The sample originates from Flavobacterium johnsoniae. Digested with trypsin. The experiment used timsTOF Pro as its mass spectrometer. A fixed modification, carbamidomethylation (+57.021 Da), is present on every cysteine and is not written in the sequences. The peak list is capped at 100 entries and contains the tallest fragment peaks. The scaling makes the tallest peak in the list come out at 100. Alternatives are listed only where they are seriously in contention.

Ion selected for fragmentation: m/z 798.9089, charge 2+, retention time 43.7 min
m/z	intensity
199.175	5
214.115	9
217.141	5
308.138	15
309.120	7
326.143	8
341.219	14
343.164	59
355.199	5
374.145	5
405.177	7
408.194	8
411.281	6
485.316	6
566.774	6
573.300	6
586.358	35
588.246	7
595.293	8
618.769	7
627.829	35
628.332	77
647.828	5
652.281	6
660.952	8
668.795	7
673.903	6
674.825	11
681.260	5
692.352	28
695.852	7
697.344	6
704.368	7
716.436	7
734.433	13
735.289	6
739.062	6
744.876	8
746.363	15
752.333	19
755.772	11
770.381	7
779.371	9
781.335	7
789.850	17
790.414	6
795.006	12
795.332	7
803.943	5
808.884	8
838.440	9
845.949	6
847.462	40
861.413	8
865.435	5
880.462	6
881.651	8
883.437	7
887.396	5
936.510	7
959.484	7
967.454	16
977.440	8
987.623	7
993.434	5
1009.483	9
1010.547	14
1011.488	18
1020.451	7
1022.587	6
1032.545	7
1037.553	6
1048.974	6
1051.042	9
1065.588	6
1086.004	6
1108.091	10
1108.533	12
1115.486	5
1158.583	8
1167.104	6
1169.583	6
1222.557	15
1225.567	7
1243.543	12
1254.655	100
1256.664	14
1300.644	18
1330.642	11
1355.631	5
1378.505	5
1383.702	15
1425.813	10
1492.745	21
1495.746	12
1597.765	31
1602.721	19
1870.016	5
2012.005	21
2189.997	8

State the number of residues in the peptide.
The peptide is 13 residues long.

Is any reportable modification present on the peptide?
Modifications to report: none.

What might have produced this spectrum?
NVEPFYNFTIQPK [99%]

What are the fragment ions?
{"1254.66": "y10", "343.16": "b3", "847.46": "y7", "627.83": "y10++", "586.36": "y5", "692.35": "y11++", "1383.70": "y11", "1010.55": "y8", "214.12": "b2", "408.19": "int. PFY", "1225.57": "b10", "485.32": "y4", "355.20": "y3-NH3", "993.43": "b8-H2O"}